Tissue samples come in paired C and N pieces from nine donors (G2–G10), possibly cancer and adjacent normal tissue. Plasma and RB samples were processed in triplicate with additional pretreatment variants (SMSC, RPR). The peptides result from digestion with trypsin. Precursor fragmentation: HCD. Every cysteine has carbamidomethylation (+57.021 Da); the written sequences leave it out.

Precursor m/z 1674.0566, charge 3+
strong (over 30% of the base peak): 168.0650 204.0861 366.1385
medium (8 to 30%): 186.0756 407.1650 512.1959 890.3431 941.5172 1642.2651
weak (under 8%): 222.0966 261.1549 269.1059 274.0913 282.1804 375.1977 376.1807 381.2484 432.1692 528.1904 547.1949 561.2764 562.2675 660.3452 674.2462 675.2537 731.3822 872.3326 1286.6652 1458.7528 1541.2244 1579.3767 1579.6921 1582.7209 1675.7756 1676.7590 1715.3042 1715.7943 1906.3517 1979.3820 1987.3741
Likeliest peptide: unassigned